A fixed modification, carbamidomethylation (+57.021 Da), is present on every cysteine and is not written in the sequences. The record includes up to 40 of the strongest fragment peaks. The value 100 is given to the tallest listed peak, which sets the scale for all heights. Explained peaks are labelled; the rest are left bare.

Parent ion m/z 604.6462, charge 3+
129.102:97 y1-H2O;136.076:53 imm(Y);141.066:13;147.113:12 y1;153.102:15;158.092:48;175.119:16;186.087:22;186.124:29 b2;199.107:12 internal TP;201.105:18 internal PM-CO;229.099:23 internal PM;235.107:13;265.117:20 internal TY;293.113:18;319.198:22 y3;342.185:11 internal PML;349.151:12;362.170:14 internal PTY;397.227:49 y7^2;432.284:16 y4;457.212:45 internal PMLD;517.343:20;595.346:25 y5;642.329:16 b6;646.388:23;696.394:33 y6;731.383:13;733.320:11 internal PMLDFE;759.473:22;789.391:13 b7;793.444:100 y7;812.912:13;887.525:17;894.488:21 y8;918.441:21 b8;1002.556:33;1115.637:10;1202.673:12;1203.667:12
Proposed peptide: GKPMLDFETPTYITAK
How sure: 99%
PTMs: none
Elemental formula: C83H130N18O25S
Theoretical neutral mass: 1810.9175 Da
Precursor mass error: -0.4 ppm
Explained intensity: 67%
Cleavages seen: 10 of 15
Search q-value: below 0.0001
Observed mass: 1810.917 Da
Order not shown by the fragments: G1-K2, P3-D6, T14-A15
Probable co-eluting peptide: NAYEESLDQLETLKR (3+, m/z 603.64): y1 175.119; b2 186.087; b3 349.151; y4 517.343; y5 646.388; y6 759.473; y8 1002.556; y9 1115.637; y10 1202.673

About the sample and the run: Derived from Mus musculus. For digestion, trypsin was used. Instrument: Q Exactive HF, HCD.